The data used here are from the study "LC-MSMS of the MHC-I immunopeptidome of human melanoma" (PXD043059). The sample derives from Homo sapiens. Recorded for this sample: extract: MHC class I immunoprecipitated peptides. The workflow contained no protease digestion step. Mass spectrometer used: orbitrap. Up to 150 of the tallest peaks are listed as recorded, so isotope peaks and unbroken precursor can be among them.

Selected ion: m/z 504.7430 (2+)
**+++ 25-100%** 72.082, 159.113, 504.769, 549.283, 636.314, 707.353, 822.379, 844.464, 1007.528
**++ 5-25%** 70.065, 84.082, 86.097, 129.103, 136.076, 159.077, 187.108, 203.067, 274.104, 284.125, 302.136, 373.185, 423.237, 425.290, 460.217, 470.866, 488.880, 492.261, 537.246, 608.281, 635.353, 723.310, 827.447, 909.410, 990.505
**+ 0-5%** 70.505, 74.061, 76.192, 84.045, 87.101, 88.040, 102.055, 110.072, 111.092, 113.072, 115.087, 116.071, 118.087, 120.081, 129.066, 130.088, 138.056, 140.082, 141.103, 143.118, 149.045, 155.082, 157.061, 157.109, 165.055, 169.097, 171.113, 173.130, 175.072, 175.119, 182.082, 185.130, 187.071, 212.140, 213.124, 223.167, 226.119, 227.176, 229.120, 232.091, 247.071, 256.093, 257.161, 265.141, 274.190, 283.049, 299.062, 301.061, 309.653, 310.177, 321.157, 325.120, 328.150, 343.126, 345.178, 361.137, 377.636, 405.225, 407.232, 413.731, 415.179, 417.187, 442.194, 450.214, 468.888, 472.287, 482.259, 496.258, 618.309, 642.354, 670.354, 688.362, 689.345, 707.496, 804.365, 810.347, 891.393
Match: VSDASGSMRV
How sure: 0.99
Monoisotopic mass: 1007.4706 Da; Mass error: +0.8 ppm; Bonds covered: 9 of 9; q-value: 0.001; Observed mass: 1007.471 Da
Ion assignments:
mz,ion
72.082,V immonium
88.040,D immonium
118.087,y1
159.077,internal AS
159.113,a2
169.097,b2-H2O
175.072,internal SD-CO
187.071,internal DA
187.108,b2
203.067,internal SD
256.093,internal SDA-H2O
257.161,y2-NH3
274.104,internal SDA
274.190,y2
284.125,b3-H2O
302.136,b3
309.653,y6-H2O++
345.178,y7-H2O++
361.137,internal SDAS
405.225,y3
442.194,b5-H2O
492.261,y4
549.283,y5
618.309,y6-H2O
636.314,y6
689.345,y7-H2O
707.353,y7
804.365,y8-H2O
822.379,y8
891.393,b9
909.410,y9